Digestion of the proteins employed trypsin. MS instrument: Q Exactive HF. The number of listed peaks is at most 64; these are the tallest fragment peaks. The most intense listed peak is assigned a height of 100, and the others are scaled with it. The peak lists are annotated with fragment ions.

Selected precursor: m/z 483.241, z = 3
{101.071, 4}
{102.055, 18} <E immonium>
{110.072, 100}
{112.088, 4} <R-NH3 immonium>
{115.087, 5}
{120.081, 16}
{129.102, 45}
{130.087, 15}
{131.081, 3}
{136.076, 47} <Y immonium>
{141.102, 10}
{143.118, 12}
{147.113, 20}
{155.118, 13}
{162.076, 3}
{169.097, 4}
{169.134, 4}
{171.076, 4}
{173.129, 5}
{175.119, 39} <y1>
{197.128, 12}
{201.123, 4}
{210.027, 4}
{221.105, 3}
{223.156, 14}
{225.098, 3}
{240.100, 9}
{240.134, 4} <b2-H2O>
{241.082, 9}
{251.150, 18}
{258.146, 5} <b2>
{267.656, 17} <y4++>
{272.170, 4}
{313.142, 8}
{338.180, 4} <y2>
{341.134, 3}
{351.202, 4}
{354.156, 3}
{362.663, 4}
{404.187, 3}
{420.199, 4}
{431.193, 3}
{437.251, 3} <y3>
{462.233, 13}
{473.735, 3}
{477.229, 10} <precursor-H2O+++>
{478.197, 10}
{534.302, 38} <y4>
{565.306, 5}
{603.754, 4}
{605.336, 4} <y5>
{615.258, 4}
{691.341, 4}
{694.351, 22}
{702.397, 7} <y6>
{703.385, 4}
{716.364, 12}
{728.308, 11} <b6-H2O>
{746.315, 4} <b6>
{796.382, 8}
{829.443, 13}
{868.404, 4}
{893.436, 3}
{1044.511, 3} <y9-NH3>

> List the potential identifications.
KEEEETPAPVYR 99%